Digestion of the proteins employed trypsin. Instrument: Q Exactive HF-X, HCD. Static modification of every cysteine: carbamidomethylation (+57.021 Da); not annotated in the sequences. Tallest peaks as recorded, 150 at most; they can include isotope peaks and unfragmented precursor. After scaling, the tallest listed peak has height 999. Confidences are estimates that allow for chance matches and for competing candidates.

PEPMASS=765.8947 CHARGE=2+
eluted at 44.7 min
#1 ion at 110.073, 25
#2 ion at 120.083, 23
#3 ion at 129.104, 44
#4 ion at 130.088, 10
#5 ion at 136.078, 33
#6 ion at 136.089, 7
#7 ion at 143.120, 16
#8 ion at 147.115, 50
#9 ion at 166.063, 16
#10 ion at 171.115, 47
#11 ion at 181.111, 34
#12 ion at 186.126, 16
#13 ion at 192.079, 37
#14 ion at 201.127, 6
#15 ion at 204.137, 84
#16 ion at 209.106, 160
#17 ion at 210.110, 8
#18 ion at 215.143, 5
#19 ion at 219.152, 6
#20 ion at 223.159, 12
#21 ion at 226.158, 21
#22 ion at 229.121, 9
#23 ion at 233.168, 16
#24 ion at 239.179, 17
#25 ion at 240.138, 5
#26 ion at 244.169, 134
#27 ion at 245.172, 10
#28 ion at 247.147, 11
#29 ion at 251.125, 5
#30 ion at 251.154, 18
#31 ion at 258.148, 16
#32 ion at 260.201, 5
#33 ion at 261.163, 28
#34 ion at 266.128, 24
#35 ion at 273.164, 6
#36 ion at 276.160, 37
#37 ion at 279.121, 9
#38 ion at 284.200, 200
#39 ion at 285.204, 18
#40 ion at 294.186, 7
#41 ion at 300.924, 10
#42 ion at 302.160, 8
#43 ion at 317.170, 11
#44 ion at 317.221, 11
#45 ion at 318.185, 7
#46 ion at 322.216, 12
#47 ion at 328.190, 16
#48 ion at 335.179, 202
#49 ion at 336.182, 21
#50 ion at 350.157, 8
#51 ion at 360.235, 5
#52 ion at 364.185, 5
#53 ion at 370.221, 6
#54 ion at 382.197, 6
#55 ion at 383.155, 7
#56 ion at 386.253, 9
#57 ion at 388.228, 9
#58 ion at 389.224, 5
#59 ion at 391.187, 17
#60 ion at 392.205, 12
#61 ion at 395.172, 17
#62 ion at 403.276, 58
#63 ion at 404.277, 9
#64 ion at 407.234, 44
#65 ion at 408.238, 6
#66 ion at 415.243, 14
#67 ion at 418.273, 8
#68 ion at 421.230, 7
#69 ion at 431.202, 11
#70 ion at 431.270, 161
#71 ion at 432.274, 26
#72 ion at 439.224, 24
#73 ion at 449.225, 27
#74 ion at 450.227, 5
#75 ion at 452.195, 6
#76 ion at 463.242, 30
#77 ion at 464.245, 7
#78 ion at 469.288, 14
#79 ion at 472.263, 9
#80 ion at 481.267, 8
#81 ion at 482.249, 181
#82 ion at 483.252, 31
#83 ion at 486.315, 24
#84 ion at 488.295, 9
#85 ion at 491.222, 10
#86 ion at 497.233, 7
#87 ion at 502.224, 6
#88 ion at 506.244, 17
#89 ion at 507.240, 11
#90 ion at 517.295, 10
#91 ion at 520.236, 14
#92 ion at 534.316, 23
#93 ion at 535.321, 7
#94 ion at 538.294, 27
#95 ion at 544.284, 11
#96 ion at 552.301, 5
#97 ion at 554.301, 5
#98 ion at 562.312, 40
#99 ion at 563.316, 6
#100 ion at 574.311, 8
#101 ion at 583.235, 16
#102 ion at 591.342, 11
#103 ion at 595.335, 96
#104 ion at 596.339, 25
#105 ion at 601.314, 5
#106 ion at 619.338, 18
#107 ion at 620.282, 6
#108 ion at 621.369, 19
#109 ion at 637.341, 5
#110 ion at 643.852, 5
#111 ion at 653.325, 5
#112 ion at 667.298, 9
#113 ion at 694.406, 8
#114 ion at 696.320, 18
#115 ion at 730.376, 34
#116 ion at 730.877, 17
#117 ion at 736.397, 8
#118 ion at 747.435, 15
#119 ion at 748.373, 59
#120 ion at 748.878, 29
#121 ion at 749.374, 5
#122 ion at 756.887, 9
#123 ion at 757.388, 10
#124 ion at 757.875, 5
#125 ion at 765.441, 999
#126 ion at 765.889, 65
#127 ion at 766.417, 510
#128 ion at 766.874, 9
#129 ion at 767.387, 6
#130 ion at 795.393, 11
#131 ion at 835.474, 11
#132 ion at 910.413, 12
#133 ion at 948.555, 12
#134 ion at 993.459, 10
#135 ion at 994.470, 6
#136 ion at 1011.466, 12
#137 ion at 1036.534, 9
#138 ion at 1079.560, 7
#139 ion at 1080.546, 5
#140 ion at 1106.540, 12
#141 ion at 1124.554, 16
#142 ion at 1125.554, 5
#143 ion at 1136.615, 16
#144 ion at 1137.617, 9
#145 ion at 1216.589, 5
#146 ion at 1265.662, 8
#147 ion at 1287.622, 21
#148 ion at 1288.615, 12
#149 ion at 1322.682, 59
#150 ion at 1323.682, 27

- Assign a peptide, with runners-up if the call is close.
  AHGEGMIVDTIYPK
Confidence in the match: confident, 99%

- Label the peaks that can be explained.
  209.106 b2; 244.169 y2; 765.889 p(2+); 1322.682 y12; 147.115 y1; 407.234 y3; 129.104 y1-H2O; 181.111 a2; 730.376 y13(2+); 136.078 immonium Y; 1323.682 y12 iso1; 110.073 immonium H; 266.128 b3; 226.158 y2-H2O; 1287.622 b12; 621.369 y5; 696.320 b7; 730.877 y13(2+) iso1; 395.172 b4; 1136.615 y10; 583.235 b6; 328.190 internal-IVD; 1124.554 b11; 1106.540 b11-H2O; 948.555 y8; 1288.615 b12 iso1; 910.413 b9; 1011.466 b10; 431.202 internal-EGMI; 835.474 y7; 795.393 b8; 993.459 b10-H2O; 130.088 y1-NH3; 245.172 y2 iso1; 757.388 p-NH3(2+); 756.887 p-H2O(2+); 1137.617 y10 iso1; 1265.662 y11; 210.110 b2 iso1; 736.397 y6; 497.233 b10-H2O(2+); 452.195 b5; 408.238 y3 iso1; 994.470 b10-H2O iso1; 389.224 y3-H2O; 1125.554 b11 iso1

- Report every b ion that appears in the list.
  b2, b3, b4, b5, b6, b7, b8, b9, b10, b11 and b12.

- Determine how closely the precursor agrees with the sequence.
  m/z calculated: 765.8847. Resulting error: +13.1 ppm.